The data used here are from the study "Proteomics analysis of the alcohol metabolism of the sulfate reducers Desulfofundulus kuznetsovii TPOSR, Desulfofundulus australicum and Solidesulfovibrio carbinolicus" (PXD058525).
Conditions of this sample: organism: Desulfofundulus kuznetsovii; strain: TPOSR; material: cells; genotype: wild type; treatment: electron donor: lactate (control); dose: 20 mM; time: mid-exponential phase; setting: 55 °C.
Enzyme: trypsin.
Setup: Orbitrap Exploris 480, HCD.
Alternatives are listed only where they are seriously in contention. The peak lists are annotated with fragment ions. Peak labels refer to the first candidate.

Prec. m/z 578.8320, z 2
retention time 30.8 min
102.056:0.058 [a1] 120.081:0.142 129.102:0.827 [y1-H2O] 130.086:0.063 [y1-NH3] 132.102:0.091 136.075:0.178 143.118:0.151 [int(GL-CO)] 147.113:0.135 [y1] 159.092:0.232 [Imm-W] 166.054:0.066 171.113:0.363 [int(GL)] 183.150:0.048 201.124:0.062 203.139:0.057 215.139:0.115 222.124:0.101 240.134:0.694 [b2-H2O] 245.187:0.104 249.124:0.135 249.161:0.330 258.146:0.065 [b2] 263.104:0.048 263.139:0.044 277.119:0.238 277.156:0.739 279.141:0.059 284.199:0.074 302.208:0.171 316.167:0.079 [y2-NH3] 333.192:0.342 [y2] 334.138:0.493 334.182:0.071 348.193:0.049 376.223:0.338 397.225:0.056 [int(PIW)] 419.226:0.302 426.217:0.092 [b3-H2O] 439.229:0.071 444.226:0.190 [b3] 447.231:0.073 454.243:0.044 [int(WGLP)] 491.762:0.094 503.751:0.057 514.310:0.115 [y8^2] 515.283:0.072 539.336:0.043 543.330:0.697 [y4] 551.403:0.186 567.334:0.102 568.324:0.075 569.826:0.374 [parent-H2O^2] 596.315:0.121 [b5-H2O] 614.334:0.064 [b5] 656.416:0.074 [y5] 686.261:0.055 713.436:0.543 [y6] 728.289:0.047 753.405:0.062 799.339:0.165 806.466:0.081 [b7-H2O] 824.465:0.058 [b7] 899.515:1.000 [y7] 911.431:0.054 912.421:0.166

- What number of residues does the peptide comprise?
  9 amino acid residues.

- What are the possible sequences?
  EKWGLPIWK [firm]